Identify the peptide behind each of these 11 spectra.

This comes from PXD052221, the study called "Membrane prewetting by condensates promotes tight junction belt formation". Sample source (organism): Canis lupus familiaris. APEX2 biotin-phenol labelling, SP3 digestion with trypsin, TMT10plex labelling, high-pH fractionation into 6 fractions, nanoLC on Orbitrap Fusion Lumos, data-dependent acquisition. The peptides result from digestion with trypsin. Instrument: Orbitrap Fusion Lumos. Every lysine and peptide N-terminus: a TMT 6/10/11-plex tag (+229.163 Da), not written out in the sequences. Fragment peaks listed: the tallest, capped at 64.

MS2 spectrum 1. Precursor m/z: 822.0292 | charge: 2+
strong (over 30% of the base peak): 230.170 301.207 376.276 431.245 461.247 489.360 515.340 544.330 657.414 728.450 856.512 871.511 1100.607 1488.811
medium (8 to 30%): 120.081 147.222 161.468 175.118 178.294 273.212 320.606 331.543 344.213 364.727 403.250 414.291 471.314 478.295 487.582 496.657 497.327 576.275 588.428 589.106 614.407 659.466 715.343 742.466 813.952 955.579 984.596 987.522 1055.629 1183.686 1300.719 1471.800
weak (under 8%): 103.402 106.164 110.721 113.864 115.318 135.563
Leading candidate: AITVQEIAVLK (0.99)
PTMs: only the fixed ones; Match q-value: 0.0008; Neutral mass: 1642.044 Da
Annotation: 230.170 cleaved tag, 273.212 a1, 301.207 b1, 376.276 y1, 414.291 b2, 489.360 y2, 497.327 b3-H2O, 515.340 b3, 588.428 y3, 614.407 b4, 659.466 y4, 742.466 b5, 871.511 b6, 984.596 b7, 1055.629 b8

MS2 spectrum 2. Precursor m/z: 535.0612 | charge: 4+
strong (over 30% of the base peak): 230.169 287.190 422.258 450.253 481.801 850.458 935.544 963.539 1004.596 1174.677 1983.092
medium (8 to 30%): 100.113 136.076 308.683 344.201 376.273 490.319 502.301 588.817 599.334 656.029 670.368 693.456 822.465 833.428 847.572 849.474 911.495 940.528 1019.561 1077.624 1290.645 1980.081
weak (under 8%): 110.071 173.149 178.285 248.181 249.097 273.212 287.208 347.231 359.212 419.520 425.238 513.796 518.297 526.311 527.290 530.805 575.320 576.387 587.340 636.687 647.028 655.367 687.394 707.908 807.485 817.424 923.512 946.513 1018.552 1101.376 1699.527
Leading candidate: RTEAYLPDDKNK (0.99)
PTMs: only the fixed ones; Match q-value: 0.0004; Neutral mass: 2136.216 Da
Annotation: 136.076 immonium Y, 230.169 cleaved tag, 308.683 b3++, 344.201 b4++, 376.273 y1, 481.801 y4++, 490.319 y2, 530.805 b7++, 599.334 b3-NH3, 670.368 b4-NH3, 687.394 b4, 822.465 a5, 833.428 b5-NH3, 847.572 y3, 850.458 b5, 935.544 a6, 946.513 b6-NH3, 963.539 b6, 1077.624 y5, 1174.677 y6, 1290.645 b9

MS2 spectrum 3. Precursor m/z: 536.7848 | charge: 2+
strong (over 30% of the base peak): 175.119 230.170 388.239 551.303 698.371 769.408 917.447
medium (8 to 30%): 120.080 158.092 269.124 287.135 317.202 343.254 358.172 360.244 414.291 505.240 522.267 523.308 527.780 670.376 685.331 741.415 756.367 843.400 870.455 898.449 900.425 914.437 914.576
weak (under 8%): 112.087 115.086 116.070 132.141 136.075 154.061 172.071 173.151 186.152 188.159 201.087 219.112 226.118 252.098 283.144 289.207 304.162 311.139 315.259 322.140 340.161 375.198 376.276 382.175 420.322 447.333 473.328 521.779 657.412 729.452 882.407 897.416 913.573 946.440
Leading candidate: SAYFAER (0.99)
PTMs: only the fixed ones; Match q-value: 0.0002; Neutral mass: 1071.555 Da
Annotation: 112.087 immonium R-NH3, 120.080 immonium F, 136.075 immonium Y, 158.092 y1-NH3, 175.119 y1, 201.087 internal AE, 219.112 internal FA, 230.170 cleaved tag, 283.144 internal YF-CO, 287.135 y2-NH3, 289.207 a1, 304.162 y2, 311.139 internal YF, 317.202 b1, 358.172 y3-NH3, 360.244 a2, 375.198 y3, 382.175 internal AYF, 388.239 b2, 505.240 y4-NH3, 522.267 y4, 523.308 a3, 527.780 precursor-H2O++, 551.303 b3, 670.376 a4, 685.331 y5, 698.371 b4, 741.415 a5, 756.367 y6, 769.408 b5, 870.455 a6, 898.449 b6

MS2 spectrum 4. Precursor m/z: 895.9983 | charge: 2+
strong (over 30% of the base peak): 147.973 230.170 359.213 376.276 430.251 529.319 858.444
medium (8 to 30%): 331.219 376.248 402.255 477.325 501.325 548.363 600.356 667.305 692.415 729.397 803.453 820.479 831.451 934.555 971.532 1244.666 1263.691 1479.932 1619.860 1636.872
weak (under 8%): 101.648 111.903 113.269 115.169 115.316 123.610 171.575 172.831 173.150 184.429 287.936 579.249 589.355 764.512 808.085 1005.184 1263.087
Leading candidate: EAVAEEIQGSATK (0.99)
PTMs: only the fixed ones; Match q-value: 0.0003; Neutral mass: 1789.982 Da
Annotation: 230.170 cleaved tag, 331.219 a1, 359.213 b1, 376.276 y1, 402.255 a2, 430.251 b2, 477.325 y2, 501.325 a3, 529.319 b3, 548.363 y3, 600.356 b4, 692.415 y5, 729.397 b5, 803.453 y6-NH3, 820.479 y6, 858.444 b6, 971.532 b7, 1244.666 y10-H2O

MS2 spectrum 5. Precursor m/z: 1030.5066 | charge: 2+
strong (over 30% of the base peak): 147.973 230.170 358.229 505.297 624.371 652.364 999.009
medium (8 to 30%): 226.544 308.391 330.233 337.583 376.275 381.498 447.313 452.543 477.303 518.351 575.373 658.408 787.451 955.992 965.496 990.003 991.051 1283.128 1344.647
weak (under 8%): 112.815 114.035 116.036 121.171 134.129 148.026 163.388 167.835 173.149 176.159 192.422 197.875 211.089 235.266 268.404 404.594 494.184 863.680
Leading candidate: QFFPTDEDEM(ox)GAAK (0.99)
PTMs: oxidation on M10; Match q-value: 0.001; Neutral mass: 2058.999 Da
Annotation: 230.170 cleaved tag, 330.233 a1, 358.229 b1, 376.275 y1, 447.313 y2, 477.303 a2, 505.297 b2, 518.351 y3, 575.373 y4, 624.371 a3, 652.364 b3, 658.408 y5-CH4SO, 787.451 y6-CH4SO, 965.496 b6, 1344.647 y11-CH4SO

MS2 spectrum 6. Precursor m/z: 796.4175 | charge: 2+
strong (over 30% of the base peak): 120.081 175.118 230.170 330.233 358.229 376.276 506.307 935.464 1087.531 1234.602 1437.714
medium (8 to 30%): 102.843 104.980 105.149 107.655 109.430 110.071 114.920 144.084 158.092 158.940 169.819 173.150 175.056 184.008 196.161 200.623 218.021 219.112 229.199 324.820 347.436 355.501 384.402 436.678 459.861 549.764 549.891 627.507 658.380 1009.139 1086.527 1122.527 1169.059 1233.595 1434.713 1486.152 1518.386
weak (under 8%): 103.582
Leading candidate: QLGEGNEEFALR (0.90)
PTMs: only the fixed ones; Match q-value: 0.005; Neutral mass: 1590.820 Da
Annotation: 120.081 immonium F, 158.092 y1-NH3, 175.118 y1, 230.170 cleaved tag, 330.233 a1, 358.229 b1, 506.307 y4, 935.464 y8, 1086.527 b8, 1233.595 b9, 1234.602 y11

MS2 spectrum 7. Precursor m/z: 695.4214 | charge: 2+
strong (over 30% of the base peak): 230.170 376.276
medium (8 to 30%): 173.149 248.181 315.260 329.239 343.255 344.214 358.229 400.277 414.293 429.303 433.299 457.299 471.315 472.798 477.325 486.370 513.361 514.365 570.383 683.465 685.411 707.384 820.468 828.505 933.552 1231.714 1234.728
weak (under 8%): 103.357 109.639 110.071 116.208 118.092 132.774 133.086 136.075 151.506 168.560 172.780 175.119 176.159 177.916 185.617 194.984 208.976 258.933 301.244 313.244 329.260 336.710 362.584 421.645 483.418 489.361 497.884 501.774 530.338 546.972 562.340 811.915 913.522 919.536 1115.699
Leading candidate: QIVDLDTK (0.95)
PTMs: only the fixed ones; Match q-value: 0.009; Neutral mass: 1388.828 Da
Annotation: 230.170 cleaved tag, 344.214 y4-H2O++, 358.229 b1, 376.276 y1, 471.315 b2, 477.325 y2, 570.383 b3, 685.411 b4, 820.468 y5, 913.522 b6, 919.536 y6

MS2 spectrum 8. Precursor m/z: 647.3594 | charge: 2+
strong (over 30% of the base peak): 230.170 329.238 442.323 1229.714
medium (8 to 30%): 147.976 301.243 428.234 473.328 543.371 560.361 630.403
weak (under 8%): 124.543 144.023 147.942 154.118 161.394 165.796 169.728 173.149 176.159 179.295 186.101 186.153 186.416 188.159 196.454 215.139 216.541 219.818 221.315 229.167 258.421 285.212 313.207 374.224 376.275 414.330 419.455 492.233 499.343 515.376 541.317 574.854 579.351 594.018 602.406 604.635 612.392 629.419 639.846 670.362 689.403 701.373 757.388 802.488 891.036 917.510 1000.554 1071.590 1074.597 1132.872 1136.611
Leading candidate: M(ox)DIESPK (0.90)
PTMs: oxidation on M1; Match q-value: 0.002; Neutral mass: 1292.704 Da
Annotation: 230.170 cleaved tag, 376.275 y1, 428.234 b2-CH4SO, 473.328 y2, 492.233 b2, 541.317 b3-CH4SO, 560.361 y3, 670.362 b4-CH4SO, 689.403 y4, 757.388 b5-CH4SO, 802.488 y5, 917.510 y6

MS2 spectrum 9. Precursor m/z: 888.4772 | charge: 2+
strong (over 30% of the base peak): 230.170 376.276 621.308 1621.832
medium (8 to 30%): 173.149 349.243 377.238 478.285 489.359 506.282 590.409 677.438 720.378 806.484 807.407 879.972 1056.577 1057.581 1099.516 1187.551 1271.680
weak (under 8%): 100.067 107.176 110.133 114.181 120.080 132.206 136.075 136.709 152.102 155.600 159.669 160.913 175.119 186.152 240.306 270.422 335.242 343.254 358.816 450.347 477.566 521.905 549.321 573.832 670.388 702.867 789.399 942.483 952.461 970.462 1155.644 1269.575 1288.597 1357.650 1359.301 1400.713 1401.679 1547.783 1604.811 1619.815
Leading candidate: FEDVSYESTLK (0.99)
PTMs: only the fixed ones; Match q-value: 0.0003; Neutral mass: 1774.940 Da
Annotation: 120.080 immonium F, 136.075 immonium Y, 230.170 cleaved tag, 349.243 a1, 376.276 y1, 377.238 b1, 478.285 a2, 489.359 y2, 506.282 b2, 590.409 y3, 621.308 b3, 677.438 y4, 720.378 b4, 789.399 b5-H2O, 806.484 y5, 807.407 b5, 879.972 precursor-NH3++, 952.461 b6-H2O, 970.462 b6, 1056.577 y7, 1099.516 b7, 1155.644 y8, 1269.575 b9-H2O

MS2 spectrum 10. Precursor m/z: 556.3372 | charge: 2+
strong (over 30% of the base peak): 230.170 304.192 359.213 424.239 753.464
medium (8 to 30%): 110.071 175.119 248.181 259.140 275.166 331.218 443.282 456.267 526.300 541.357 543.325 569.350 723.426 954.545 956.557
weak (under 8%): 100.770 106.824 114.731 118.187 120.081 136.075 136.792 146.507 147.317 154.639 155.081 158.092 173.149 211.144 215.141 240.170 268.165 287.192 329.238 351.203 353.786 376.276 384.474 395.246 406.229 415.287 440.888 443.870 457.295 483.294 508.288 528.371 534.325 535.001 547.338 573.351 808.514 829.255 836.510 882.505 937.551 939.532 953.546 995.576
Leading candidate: EPLPGLTR (0.95)
PTMs: only the fixed ones; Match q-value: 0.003; Neutral mass: 1110.660 Da
Annotation: 155.081 internal PG, 158.092 y1-NH3, 175.119 y1, 211.144 internal PL, 215.141 internal LT, 230.170 cleaved tag, 259.140 y2-NH3, 268.165 internal LPG, 331.218 a1, 359.213 b1, 456.267 b2, 526.300 y5-NH3, 541.357 a3, 543.325 y5, 547.338 precursor-H2O++, 569.350 b3, 723.426 b5, 753.464 y7, 808.514 a6, 836.510 b6, 937.551 b7

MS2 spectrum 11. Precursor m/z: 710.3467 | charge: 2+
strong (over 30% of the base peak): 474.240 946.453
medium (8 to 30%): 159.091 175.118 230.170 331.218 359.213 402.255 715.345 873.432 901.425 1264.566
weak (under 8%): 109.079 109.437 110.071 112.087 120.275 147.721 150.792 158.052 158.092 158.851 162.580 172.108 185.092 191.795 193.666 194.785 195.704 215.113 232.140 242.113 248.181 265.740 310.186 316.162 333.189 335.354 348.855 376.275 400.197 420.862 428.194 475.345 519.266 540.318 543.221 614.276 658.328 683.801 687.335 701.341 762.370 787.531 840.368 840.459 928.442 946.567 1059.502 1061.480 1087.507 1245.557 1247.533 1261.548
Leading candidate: EDPSGWWTGR (0.99)
PTMs: only the fixed ones; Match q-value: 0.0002; Neutral mass: 1418.679 Da
Annotation: 112.087 immonium R-NH3, 158.092 y1-NH3, 159.091 immonium W, 175.118 y1, 185.092 internal PS, 215.113 y2-NH3, 230.170 cleaved tag, 232.140 y2, 242.113 internal PSG, 316.162 y3-NH3, 331.218 a1, 333.189 y3, 359.213 b1, 428.194 internal PSGW, 474.240 b2, 519.266 y4, 614.276 internal PSGWW, 658.328 b4, 687.335 y5-H2O, 701.341 precursor-H2O++, 715.345 b5, 762.370 y6, 873.432 a6, 901.425 b6, 928.442 y8-H2O, 946.453 y8, 1061.480 y9, 1087.507 b7